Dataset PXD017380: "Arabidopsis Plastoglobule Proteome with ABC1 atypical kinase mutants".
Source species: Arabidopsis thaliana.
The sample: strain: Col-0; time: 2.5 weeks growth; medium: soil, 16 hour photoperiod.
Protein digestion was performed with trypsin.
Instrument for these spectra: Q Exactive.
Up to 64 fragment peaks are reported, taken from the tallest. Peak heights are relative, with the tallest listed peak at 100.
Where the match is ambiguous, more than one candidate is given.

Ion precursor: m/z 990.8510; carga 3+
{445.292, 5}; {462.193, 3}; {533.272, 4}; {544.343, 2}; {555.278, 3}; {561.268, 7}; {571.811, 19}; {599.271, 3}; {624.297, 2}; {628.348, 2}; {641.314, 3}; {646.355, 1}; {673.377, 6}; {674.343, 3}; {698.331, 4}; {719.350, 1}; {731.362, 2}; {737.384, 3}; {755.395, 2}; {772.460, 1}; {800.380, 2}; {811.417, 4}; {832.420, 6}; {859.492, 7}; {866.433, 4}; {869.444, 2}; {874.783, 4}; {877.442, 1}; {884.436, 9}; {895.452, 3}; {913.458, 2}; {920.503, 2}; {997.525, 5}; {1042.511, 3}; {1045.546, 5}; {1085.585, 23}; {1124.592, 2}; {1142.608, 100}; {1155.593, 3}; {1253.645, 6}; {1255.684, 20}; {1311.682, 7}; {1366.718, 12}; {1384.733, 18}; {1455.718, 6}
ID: FEQGVIGTPQLTDSIEIPE[Carbamidomethyl]SVEVLGQK
Confidence: 90%
Mods: carbamidomethylation on E19
Molecular formula: C131H212N32O46
Precursor error: +2.6 ppm
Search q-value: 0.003
Order not fixed by the main ion series: F1-G4, P9-I15, V23-K27
Peak annotations: 1142.608 y10, 1255.684 y11, 571.811 y10^2, 1384.733 y12, 1366.718 y12-H2O, 561.268 b5, 859.492 y8, 1253.645 b12-H2O, 1455.718 b14-H2O, 673.377 y6, 832.420 b8, 1045.546 y9, 533.272 a5, 698.331 internal PE[Carbamidomethyl]SVEV, 555.278 internal PQLTD, 674.343 b6, 599.271 internal PE[Carbamidomethyl]SVE, 462.193 b4, 1124.592 y10-H2O, 544.343 y5, 628.348 y11^2, 731.362 b7, 772.460 y7, 646.355 a6